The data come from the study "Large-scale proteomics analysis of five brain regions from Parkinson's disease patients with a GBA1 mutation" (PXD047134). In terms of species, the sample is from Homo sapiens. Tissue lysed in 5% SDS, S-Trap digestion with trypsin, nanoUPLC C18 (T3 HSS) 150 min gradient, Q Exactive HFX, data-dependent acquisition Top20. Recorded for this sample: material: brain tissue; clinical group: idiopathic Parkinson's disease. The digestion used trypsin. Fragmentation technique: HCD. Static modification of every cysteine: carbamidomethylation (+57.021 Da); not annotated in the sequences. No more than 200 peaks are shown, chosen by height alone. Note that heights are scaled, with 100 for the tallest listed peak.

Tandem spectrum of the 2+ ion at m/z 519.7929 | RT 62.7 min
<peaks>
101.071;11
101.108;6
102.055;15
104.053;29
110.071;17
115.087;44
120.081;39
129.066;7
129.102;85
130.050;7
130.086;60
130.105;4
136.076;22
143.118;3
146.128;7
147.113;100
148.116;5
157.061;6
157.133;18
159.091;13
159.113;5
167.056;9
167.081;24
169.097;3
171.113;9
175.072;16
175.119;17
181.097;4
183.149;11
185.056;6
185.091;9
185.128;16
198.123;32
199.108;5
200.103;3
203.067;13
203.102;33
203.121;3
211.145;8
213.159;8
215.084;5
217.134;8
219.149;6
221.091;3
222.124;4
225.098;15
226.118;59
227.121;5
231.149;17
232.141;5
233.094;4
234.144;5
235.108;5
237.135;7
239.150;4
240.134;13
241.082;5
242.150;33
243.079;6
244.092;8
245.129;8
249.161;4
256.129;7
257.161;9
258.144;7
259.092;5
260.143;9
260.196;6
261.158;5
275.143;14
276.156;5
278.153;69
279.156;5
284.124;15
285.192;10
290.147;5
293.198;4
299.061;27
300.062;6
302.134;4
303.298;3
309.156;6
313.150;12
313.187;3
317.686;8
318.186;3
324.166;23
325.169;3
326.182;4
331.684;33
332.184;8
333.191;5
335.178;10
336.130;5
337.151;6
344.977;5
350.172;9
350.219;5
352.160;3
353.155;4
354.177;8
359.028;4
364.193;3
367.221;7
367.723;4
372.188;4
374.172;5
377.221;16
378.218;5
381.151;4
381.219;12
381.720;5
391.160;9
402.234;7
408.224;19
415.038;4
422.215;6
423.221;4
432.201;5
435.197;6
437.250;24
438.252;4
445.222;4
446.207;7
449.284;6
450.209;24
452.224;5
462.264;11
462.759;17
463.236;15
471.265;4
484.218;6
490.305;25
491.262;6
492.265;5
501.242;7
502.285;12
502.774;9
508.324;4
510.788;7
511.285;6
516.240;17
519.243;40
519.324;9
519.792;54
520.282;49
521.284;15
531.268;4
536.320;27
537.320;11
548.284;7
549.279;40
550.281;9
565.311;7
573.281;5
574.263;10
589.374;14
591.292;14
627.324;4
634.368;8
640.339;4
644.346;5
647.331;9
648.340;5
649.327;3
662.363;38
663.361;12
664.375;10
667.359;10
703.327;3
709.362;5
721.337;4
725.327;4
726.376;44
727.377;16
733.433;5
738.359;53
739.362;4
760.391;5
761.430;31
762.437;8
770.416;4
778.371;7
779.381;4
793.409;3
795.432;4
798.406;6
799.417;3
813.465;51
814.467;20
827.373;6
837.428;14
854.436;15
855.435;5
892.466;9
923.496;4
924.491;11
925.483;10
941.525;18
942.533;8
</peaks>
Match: PQSHVLVMK 0.99
Elemental formula: C46H79N13O12S
Intensity explained: 46%
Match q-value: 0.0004
Protein: Sodium/potassium-transporting ATPase subunit alpha-2 (ATP1A2, P50993)
Protein's organism: Homo sapiens
Specificity: one end was not made by the enzyme
Peak annotations:
101.071: immonium Q
101.108: immonium K
104.053: immonium M
110.071: immonium H
129.102: y1-H2O
130.086: y1-NH3
130.105: y1-H2O isotope
147.113: y1
148.116: y1 isotope
198.123: a2
213.159: int. VL
225.098: int. SH
226.118: b2
227.121: b2 isotope
237.135: int. HV
260.143: y2-H2O
275.143: b5 2+
278.153: y2
279.156: y2 isotope
313.150: b3
324.166: int. SHV
325.169: int. SHV isotope
331.684: b6 2+
332.184: b6 2+ isotope
350.219: int. HVL
353.155: int. QSH
377.221: y3
381.219: b7 2+
381.720: b7 2+ isotope
422.215: a4
432.201: b4-H2O
437.250: int. SHVL
438.252: int. SHVL isotope
449.284: int. HVLV
450.209: b4
452.224: int. QSHV
462.264: y8-H2O 2+
471.265: y8 2+
490.305: y4
510.788: p-H2O 2+
511.285: p-H2O 2+ isotope
519.792: p 2+
521.284: a5
531.268: b5-H2O
549.279: b5
550.281: b5 isotope
589.374: y5
634.368: a6
644.346: b6-H2O
662.363: b6
663.361: b6 isotope
733.433: a7
761.430: b7
762.437: b7 isotope
813.465: y7
814.467: y7 isotope
892.466: b8
924.491: y8-NH3
941.525: y8
942.533: y8 isotope